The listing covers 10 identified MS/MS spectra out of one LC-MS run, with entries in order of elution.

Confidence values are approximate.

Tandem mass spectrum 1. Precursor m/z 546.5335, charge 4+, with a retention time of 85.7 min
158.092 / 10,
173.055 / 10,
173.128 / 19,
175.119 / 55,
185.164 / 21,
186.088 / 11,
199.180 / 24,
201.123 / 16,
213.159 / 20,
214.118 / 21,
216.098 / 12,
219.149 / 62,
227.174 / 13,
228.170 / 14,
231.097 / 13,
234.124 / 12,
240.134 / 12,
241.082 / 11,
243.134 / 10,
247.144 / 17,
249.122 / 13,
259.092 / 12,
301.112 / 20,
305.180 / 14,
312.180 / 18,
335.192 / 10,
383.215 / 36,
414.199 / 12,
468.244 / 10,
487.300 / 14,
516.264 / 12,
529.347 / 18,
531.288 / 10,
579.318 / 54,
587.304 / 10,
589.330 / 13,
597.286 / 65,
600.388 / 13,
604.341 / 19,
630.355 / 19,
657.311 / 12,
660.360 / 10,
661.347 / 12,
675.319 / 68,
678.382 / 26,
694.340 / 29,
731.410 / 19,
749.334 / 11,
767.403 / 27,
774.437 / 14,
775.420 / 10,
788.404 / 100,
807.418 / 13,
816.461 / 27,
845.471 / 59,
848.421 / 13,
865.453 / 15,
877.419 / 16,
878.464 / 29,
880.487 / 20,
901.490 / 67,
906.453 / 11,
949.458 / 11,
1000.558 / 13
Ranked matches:
1) EEVKEPPGTNTVILEYAHR as its M+1 isotope: 90%
Elemental formula: C96H152N26O32; Monoisotopic mass: 2181.1066 Da; Explained intensity: 39%; Bond coverage: 8 of 18; Source protein: Small membrane A-kinase anchor protein (C2orf88, Q9BSF0); Precursor neutral mass: 2182.105 Da (M+1 peak); Residues the ladder does not order: V3-T11, E15-Y16
Labelled peaks: 158.092 y1-17, 175.119 y1, 231.097 a2, 241.082 b2-18, 259.092 b2, 312.180 y2, 383.215 y3, 468.244 b4-18, 597.286 b5-18, 657.311 y5-18, 675.319 y5, 694.340 b6-18, 788.404 y6, 848.421 b8-18, 901.490 y7, 949.458 b9-18, 1000.558 y8

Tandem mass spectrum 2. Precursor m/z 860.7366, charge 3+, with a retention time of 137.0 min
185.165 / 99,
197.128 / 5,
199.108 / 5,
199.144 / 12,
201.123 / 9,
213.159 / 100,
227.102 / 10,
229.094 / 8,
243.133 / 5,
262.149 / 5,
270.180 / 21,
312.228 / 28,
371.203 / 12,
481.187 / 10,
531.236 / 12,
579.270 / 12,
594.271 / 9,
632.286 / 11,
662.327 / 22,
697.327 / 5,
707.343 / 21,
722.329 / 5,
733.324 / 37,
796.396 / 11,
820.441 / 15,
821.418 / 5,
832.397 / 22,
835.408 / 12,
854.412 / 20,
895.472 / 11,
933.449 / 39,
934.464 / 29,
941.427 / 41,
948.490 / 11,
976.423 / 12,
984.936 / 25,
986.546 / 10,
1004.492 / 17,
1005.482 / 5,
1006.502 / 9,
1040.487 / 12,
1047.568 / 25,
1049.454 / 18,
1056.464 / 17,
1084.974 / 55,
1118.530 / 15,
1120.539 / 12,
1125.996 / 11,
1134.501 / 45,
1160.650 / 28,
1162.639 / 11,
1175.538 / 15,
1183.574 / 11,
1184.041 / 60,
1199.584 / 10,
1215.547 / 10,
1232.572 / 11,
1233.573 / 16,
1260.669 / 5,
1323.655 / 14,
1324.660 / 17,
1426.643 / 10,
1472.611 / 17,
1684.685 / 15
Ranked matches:
1) IVVVAEQRPDASEEDSFQWMSR as its M+1 isotope: 90%
Elemental formula: C111H171N31O38S; Monoisotopic mass: 2578.2122 Da; Explained intensity: 57%; Bond coverage: 14 of 21; Source protein: Disco-interacting protein 2 homolog B (DIP2B, Q9P265); Precursor neutral mass: 2579.188 Da (M+1 peak); Residues the ladder does not order: Q7-R8, P9-D10, A11-E14, W19-M20, S21-R22
Labelled peaks: 185.165 a2, 199.144 int. VV, 213.159 b2, 262.149 y2, 270.180 int. VVA, 312.228 b3, 579.270 y4, 707.343 y5, 854.412 y6, 941.427 y7, 976.423 y16-17^2, 984.936 y16^2, 1049.454 y17^2, 1056.464 y8, 1084.974 y18^2, 1125.996 y19-17^2, 1134.501 y19^2, 1160.650 b11-18, 1175.538 y20-17^2, 1184.041 y20^2, 1233.573 y21^2, 1472.611 y12, 1684.685 y14

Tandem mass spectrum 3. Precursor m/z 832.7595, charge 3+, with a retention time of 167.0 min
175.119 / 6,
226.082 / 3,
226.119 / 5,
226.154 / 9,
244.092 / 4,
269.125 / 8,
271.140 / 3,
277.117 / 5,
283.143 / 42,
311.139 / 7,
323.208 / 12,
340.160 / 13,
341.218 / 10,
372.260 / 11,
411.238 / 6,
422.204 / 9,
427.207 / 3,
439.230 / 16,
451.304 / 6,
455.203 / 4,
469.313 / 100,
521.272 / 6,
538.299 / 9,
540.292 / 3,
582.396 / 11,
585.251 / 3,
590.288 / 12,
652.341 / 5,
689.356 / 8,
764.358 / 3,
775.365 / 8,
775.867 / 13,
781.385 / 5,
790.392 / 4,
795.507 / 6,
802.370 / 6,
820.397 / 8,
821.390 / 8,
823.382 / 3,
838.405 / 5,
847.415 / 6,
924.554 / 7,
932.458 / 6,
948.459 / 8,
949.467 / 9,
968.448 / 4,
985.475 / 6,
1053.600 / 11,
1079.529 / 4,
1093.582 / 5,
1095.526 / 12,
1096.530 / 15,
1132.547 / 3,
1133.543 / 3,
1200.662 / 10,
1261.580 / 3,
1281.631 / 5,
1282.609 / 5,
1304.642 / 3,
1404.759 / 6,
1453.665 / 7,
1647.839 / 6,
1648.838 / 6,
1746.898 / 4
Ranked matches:
1) YFPAGNVVNEGFFEENVLPPKK as its M+1 isotope: 90%
Elemental formula: C118H171N27O33; Monoisotopic mass: 2494.2533 Da; Explained intensity: 52%; Bond coverage: 11 of 21; Source protein: Golgi-associated plant pathogenesis-related protein 1 (GLIPR2, Q9H4G4); Precursor neutral mass: 2495.257 Da (M+1 peak); Residues the ladder does not order: Y1-F2, P3-V7, N9-E10, G11-F12, N16-V17, P20-K22
Labelled peaks: 226.119 int. PAG, 271.140 int. GNV, 283.143 a2, 311.139 b2, 323.208 int. PPK, 340.160 int. PAGN, 372.260 y3, 439.230 int. PAGNV, 451.304 y4-18, 469.313 y4, 538.299 int. PAGNVV, 582.396 y5, 795.507 y7, 924.554 y8, 1053.600 y9, 1200.662 y10, 1404.759 y12, 1647.839 y14, 1648.838 y14 iso1, 1746.898 y15

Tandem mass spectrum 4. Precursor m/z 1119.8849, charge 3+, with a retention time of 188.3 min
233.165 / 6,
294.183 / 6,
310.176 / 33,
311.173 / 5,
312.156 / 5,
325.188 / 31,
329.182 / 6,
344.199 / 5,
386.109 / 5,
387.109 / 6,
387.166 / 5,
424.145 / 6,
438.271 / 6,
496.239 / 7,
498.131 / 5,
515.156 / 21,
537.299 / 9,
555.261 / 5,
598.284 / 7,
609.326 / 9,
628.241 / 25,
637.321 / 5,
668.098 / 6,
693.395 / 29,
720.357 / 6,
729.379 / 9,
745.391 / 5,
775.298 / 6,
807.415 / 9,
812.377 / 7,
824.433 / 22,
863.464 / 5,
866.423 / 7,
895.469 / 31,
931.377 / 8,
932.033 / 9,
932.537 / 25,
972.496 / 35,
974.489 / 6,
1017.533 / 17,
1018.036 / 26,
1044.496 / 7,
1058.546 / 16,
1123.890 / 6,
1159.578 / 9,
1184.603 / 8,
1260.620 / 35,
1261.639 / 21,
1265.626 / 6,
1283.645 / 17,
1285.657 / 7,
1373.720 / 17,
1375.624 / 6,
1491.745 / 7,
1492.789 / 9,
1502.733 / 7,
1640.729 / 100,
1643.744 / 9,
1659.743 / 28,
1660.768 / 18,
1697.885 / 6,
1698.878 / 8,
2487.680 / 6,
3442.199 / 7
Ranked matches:
1) GAVTSEALKDPDVC(cam)TDPVQLTTYAMGVNIYK as its M+1 isotope: 85%
2) anything else: 15%
Elemental formula: C146H234N36O50S2; Monoisotopic mass: 3355.6316 Da; Explained intensity: 45%; Bond coverage: 14 of 30; Source protein: Large ribosomal subunit protein mL54 (MRPL54, Q6P161); Precursor neutral mass: 3356.633 Da (M+1 peak); Residues the ladder does not order: G1-T4, S5-L8, K9-D10, P11-V13, C14-D16, P17-Q19, G26-V27, N28-I29, Y30-K31
Labelled peaks: 310.176 y2, 311.173 b4-18, 312.156 int. PDV, 325.188 int. PVQ, 329.182 b4, 438.271 int. PVQL, 537.299 y4, 598.284 b7-18, 693.395 y6, 729.379 b8, 807.415 y7-17, 824.433 y7, 895.469 y8, 972.496 b10, 1058.546 y9, 1159.578 y10, 1260.620 y11, 1265.626 b13-18, 1283.645 b13, 1373.720 y12, 1659.743 b16, 1697.885 y15, 1698.878 y15 iso1

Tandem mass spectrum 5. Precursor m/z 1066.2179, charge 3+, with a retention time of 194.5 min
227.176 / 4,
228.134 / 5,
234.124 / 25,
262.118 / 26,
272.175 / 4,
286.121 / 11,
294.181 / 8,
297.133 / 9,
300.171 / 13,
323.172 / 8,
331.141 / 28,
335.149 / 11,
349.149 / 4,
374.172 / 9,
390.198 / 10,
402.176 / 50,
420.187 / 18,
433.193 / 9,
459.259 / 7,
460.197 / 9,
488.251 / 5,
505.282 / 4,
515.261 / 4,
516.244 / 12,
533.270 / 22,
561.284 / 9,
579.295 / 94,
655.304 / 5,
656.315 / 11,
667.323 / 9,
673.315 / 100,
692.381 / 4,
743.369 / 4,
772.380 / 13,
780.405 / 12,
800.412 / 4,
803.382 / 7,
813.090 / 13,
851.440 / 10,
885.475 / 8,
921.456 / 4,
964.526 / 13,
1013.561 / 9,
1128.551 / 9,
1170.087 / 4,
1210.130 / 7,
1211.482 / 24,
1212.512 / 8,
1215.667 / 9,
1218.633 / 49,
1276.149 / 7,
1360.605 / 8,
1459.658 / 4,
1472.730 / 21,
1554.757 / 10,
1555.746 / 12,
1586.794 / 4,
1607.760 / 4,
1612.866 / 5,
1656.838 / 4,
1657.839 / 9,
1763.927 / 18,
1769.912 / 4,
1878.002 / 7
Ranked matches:
1) NFSAIINPPQAC(cam)ILAIGASEDKLVPADNEK as its M+1 isotope: 85%
2) NFSAIIN(deam)PPQAC(cam)ILAIGASEDKLVPADNEK: 5%
The extra dalton could be deamidation or an isotope peak.
Elemental formula: C140H227N37O46S; Monoisotopic mass: 3194.6282 Da; Explained intensity: 54%; Bond coverage: 14 of 29; Source protein: Dihydrolipoyllysine-residue acetyltransferase component of pyruvate dehydrogenase complex, mitochondrial (DLAT, P10515); Precursor neutral mass: 3195.632 Da (M+1 peak); Residues the ladder does not order: N1-F2, I6-N7, P9-I13, A15-I16, G17-D21, P25-D27, N28-K30
Labelled peaks under the best match: 227.176 int. II, 228.134 int. IN, 234.124 a2, 262.118 b2, 323.172 int. PPQ, 331.141 b3-18, 349.149 b3, 390.198 y3, 402.176 b4-18, 420.187 b4, 515.261 b5-18, 516.244 b5-17, 533.270 b5, 655.304 y6-18, 667.323 int. PPQAC(cam)I, 673.315 y6, 743.369 b7-17, 772.380 y7, 885.475 y8, 1013.561 y9, 1170.087 y22^2, 1218.633 y23^2, 1472.730 y14, 1656.838 y16, 1657.839 y16 iso1, 1763.927 b17-17, 1769.912 y17

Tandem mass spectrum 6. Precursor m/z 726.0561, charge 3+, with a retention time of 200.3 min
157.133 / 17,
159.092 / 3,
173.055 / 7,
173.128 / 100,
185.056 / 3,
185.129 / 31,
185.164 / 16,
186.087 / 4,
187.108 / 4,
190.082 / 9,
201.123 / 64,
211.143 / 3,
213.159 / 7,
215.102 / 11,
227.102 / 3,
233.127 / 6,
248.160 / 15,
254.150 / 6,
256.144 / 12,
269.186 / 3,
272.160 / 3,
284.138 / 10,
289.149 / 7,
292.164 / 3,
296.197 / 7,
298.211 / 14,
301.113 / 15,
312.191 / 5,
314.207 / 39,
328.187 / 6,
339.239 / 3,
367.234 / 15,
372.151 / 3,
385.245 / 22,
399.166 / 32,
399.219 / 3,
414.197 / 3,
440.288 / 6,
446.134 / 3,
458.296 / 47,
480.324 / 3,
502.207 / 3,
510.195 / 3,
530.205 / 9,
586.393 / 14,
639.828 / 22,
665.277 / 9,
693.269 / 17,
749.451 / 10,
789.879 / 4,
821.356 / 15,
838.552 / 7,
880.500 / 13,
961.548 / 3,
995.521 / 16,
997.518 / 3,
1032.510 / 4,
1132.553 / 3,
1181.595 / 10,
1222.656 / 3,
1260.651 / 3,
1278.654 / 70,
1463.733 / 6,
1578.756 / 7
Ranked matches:
1) SILALVDGQPWDMYKPLTK as its M+1 isotope: 90%
Elemental formula: C101H159N23O28S; Monoisotopic mass: 2174.1446 Da; Explained intensity: 88%; Bond coverage: 13 of 18; Source protein: Large ribosomal subunit protein mL39 (MRPL39, Q9NYK5); Precursor neutral mass: 2175.146 Da (M+1 peak); Residues the ladder does not order: S1-I2, L5-V6, G8-Q9, P16-L17, T18-K19
Labelled peaks: 157.133 int. LA-28, 159.092 W immonium, 173.055 int. DG, 173.128 a2, 185.129 int. LA, 185.164 int. LV-28, 186.087 int. GQ, 187.108 int. VD-28, 201.123 b2, 211.143 int. PL, 213.159 int. LV, 215.102 int. VD, 248.160 y2, 256.144 int. PW-28, 284.138 int. PW, 292.164 int. YK, 296.197 b3-18, 298.211 int. ILA, 301.113 int. DGQ, 312.191 int. PLT, 314.207 b3, 328.187 int. LVD, 339.239 int. KPL, 367.234 b4-18, 385.245 b4, 399.166 int. PWD, 440.288 y4-18, 458.296 y4, 480.324 b5-18, 530.205 int. PWDM, 586.393 y5, 639.828 y10^2, 693.269 int. PWDMY, 749.451 y6, 789.879 y13^2, 880.500 y7, 995.521 y8, 1181.595 y9, 1260.651 y10-18, 1278.654 y10, 1463.733 y12, 1578.756 y13

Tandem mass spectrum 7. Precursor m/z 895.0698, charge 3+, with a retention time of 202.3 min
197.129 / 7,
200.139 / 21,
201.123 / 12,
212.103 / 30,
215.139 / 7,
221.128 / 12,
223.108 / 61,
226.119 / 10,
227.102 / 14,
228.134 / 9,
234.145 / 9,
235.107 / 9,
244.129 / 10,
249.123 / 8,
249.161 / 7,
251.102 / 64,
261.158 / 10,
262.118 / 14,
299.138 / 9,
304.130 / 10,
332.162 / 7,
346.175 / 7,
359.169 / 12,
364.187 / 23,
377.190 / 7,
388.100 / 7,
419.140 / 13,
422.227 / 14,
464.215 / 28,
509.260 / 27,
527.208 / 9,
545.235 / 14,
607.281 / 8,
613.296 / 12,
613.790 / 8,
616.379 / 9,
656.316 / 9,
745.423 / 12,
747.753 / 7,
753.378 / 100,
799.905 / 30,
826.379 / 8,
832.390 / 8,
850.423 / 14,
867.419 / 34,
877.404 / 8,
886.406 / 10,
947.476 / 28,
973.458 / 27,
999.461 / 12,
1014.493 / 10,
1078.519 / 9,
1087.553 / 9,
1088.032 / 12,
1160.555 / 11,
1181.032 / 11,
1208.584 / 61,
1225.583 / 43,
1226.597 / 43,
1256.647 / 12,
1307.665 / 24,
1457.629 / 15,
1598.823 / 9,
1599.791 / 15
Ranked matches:
1) GTYTFDIDKWDDPNFNPFSSTSK as its M+1 isotope: 90%
Elemental formula: C122H168N28O41; Monoisotopic mass: 2681.1922 Da; Explained intensity: 34%; Bond coverage: 10 of 22; Source protein: Transforming acidic coiled-coil-containing protein 2 (TACC2, O95359); Precursor neutral mass: 2682.188 Da (M+1 peak); Residues the ladder does not order: G1-Y3, T4-D6, I7-D12, P13-N14, S20-T21, S22-K23
Labelled peaks: 234.145 y2, 304.130 b3-18, 332.162 int. PFS, 359.169 int. PNF, 377.190 y7^2, 422.227 y4, 509.260 y5, 545.235 int. DKWD, 613.296 y11^2, 656.316 y6, 753.378 y7, 867.419 y8, 999.461 y17^2, 1014.493 y9, 1181.032 y20^2, 1225.583 y11, 1226.597 y11 iso1, 1457.629 b12

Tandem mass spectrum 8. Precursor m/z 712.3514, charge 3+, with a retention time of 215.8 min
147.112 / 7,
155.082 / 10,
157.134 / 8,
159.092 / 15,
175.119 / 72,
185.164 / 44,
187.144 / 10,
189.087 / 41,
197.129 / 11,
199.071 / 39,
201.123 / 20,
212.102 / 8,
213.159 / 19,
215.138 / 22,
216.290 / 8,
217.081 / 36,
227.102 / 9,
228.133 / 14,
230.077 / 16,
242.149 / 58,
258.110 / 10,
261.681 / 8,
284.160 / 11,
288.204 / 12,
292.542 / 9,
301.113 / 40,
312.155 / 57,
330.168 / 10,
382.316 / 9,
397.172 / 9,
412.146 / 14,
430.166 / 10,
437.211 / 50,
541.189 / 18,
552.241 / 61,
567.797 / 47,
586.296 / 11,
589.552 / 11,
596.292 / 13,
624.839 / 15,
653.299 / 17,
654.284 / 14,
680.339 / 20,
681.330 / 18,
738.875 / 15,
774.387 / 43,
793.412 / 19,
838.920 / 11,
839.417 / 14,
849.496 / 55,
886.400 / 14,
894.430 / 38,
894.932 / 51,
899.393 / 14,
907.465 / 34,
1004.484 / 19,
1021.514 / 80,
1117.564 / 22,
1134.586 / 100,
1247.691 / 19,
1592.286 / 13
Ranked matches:
1) DTLQEANDILNNLKDFDR as its M+1 isotope: 90%
Elemental formula: C90H144N26O34; Monoisotopic mass: 2133.0338 Da; Explained intensity: 71%; Bond coverage: 14 of 17; Source protein: Laminin subunit gamma-1 (LAMC1, P11047); Precursor neutral mass: 2134.032 Da (M+1 peak); Residues the ladder does not order: D1-T2, N7-D8, F16-D17
Labelled peaks: 175.119 y1, 187.144 int. TL-28, 189.087 a2, 197.129 int. TL-18, 199.071 b2-18, 215.138 int. TL, 217.081 b2, 228.133 int. LN, 230.077 int. ND, 242.149 int. LQ, 258.110 int. QE, 301.113 int. AND, 312.155 b3-18, 330.168 b3, 437.211 y3, 552.241 y4, 567.797 y9^2, 680.339 y5, 738.875 y12^2, 774.387 y13^2, 793.412 y6, 838.920 y14^2, 839.417 y14^2 iso1, 894.430 y15-17^2, 894.932 y15-17^2 iso1, 907.465 y7, 1004.484 y8-17, 1021.514 y8, 1117.564 y9-17, 1134.586 y9, 1247.691 y10

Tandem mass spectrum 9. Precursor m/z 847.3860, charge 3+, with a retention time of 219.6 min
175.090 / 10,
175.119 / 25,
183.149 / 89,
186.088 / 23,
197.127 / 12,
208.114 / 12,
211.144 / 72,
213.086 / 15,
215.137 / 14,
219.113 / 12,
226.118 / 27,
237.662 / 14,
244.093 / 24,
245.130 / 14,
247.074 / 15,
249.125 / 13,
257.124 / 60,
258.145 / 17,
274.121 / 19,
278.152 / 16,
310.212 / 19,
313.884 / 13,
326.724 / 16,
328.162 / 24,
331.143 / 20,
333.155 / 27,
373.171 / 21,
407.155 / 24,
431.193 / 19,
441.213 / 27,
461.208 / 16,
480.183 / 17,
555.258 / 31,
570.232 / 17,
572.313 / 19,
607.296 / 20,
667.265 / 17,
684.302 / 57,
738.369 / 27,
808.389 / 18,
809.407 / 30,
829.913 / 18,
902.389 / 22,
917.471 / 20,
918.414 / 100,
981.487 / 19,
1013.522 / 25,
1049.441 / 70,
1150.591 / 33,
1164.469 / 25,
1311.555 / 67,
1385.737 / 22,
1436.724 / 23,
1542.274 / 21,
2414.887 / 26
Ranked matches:
1) GAQAMQFGQPLVFDMAYENYMK as its M+1 isotope: 85%
2) anything else: 15%
Elemental formula: C114H167N27O33S3; Monoisotopic mass: 2538.1382 Da; Explained intensity: 30%; Bond coverage: 8 of 21; Source protein: tRNA methyltransferase 10 homolog C (TRMT10C, Q7L0Y3); Precursor neutral mass: 2539.136 Da (M+1 peak); Residues the ladder does not order: G1-Q3, M5-F13, M15-Y17, M21-K22
Labelled peaks: 257.124 b3, 278.152 y2, 310.212 int. PLV, 328.162 b4, 331.143 int. QAM, 333.155 int. QFG, 407.155 int. YEN, 441.213 y3, 555.258 y4, 570.232 b6-17, 684.302 y5, 902.389 b9-17, 1049.441 y8, 1164.469 y9

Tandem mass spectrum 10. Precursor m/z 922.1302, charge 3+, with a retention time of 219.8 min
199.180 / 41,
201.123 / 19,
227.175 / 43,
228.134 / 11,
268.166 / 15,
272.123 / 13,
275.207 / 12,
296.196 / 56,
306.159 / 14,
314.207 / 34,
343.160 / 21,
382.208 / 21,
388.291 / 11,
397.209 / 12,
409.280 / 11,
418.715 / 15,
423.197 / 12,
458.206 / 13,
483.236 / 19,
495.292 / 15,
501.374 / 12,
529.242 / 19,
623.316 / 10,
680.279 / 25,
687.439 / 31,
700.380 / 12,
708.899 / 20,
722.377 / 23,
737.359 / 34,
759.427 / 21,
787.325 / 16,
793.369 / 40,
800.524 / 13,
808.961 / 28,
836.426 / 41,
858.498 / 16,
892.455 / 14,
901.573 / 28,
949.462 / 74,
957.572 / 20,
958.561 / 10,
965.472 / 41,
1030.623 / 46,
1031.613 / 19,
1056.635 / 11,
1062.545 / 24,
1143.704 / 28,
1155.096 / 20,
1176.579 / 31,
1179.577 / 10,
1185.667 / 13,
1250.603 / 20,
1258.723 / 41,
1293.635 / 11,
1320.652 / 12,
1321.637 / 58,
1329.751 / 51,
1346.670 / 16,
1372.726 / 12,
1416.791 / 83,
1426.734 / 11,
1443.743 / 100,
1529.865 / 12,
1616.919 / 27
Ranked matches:
1) HLGN(deam)TVNVEVDAAPGLNLGVIMNEMR: 98%
Elemental formula: C117H194N34O39S2; Monoisotopic mass: 2763.3684 Da; Explained intensity: 43%; Bond coverage: 14 of 25; Source protein: Keratin, type I cytoskeletal 20 (KRT20, P35900); Precursor neutral mass: 2763.369 Da; Residues the ladder does not order: H1-N4, T5-V6, V10-D11, P14-L16, G19-V20, M22-E24, M25-R26
Labelled peaks: 268.166 int. PGL, 306.159 y2, 343.160 int. NVE, 382.208 int. PGLN, 418.715 b8^2, 423.197 b4, 483.236 b9^2, 495.292 int. PGLNL, 623.316 b6, 680.279 y5, 722.377 y13^2, 737.359 b7, 793.369 y6, 836.426 b8, 949.462 y8, 965.472 b9, 1062.545 y9, 1176.579 y10, 1179.577 b11, 1250.603 b12, 1293.635 a13, 1321.637 b13, 1426.734 y13-17, 1443.743 y13

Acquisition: Sample source (organism): Homo sapiens. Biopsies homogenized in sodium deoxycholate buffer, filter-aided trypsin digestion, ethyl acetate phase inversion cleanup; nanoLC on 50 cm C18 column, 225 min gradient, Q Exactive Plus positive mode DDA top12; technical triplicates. The protease here was trypsin. Frag. method: HCD.